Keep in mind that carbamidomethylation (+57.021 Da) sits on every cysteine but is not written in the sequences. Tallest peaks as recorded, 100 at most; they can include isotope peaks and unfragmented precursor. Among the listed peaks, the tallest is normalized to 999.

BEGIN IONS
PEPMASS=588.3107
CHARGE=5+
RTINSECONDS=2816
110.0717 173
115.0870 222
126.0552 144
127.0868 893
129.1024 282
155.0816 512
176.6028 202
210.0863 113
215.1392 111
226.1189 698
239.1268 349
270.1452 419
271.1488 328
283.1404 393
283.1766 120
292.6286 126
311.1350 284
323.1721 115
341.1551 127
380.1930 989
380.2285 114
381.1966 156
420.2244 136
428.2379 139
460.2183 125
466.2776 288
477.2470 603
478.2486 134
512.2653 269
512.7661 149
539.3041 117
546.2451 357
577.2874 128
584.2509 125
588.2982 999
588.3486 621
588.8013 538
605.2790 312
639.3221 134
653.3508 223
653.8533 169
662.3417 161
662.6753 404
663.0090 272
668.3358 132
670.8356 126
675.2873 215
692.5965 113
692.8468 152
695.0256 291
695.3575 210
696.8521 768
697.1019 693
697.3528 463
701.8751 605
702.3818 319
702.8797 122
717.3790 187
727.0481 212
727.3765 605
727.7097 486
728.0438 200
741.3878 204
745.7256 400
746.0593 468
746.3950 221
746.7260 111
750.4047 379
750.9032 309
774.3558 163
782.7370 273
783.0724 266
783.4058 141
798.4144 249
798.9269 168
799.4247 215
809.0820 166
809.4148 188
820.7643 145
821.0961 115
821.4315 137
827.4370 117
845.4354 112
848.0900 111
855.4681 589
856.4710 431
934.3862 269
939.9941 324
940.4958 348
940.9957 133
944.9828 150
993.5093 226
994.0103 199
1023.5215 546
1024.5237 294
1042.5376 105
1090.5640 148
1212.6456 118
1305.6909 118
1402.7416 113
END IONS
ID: PQGPPPQGGNKPQGPPPPGKPQGPPAQGGSK with an M+1 precursor
ID confidence: 0.90
Other candidates: none
Matched intensity: 39%; Cleavages seen: 14 of 30; Organism: Homo sapiens; Neutral mass: 2936.517 Da (M+1 peak)
Assignments:
- y8, 741.3878
- y9, 798.4144
- y11, 1023.5215
- y11(2+), 512.2653
- y14, 1305.6909
- y14(2+), 653.3508
- y15, 1402.7416
- y15(2+), 701.8751
- y16(2+), 750.4047
- y17(2+), 798.9269
- y18(2+), 827.4370
- y20(2+), 939.9941
- y24(3+), 745.7256
- y26(3+), 820.7643
- b2, 226.1189
- b3, 283.1404
- b4, 380.1930
- b5, 477.2470
- b14(2+), 670.8356
- y1-H2O, 129.1024
- b5-NH3, 460.2183
- internal PGK, 283.1766
- internal PPQ, 323.1721
- internal PPGK, 380.2285
- internal PPPQ, 420.2244
- b4 M+1, 381.1966
- b5 M+1, 478.2486
- y11(2+) M+1, 512.7661
- y14(2+) M+1, 653.8533
- y15(2+) M+1, 702.3818
- y15(2+) M+2, 702.8797
- y24(3+) M+1, 746.0593
- y24(3+) M+2, 746.3950
- y24(3+) M+3, 746.7260
- y16(2+) M+1, 750.9032
- y17(2+) M+1, 799.4247
- y26(3+) M+1, 821.0961
- y26(3+) M+2, 821.4315
- y20(2+) M+1, 940.4958
- y20(2+) M+2, 940.9957
- y11 M+1, 1024.5237
Probable second peptide in the scan: LECVEPNCR, 2+, precursor 588.76. Ions: y4 546.2451, y5 675.2873, y6 774.3558, y7 934.3862

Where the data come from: Sample source (organism): Homo sapiens. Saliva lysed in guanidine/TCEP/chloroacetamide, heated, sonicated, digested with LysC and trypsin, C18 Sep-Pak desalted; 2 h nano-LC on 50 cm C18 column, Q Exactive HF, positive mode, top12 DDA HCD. The sample: material: stimulated saliva; extract: LysC and trypsin digest; method: nano-LC C18 reversed phase, Q Exactive HF, top12 DDA HCD. Enzyme used for proteolysis: trypsin. Tandem mass spectra were obtained by HCD.